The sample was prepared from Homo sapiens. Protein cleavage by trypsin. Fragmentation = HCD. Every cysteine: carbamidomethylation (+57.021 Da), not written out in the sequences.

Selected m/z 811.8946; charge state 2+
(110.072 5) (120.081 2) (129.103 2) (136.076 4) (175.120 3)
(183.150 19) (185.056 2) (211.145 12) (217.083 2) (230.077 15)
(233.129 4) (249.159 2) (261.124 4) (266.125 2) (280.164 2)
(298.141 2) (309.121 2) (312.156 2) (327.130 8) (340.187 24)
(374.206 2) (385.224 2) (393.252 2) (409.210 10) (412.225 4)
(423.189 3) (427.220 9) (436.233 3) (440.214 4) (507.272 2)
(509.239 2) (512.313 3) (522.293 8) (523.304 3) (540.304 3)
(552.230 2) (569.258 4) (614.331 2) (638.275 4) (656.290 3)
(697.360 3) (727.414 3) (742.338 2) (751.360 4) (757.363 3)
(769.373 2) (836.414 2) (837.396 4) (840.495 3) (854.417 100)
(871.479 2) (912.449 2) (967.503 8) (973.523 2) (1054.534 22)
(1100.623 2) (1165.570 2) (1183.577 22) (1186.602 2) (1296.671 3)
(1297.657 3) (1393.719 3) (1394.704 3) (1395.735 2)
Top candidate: NN[Deamidated]PIESIPSYAFNR (likely, 75%); else N[Deamidated]NPIESIPSYAFNR (unlikely, 25%)
Precursor neutral mass: 1621.775 Da
Fragment matches (top candidate): 120.081 F immonium, 136.076 Y immonium, 175.120 y1, 183.150 int. PI-CO, 211.145 int. PI, 217.083 int. ES, 230.077 b2, 309.121 b3-H2O, 327.130 b3, 340.187 int. PIE, 423.189 b4-NH3, 427.220 int. PIES, 436.233 y3, 440.214 b4, 507.272 y4, 540.304 int. PIESI, 552.230 b5-NH3, 569.258 b5, 638.275 b6-H2O, 656.290 b6, 697.360 y12++, 751.360 b7-H2O, 757.363 y6, 769.373 b7, 836.414 y7-H2O, 837.396 y7-NH3, 854.417 y7, 967.503 y8, 1054.534 y9, 1165.570 y10-H2O, 1183.577 y10, 1296.671 y11, 1393.719 y12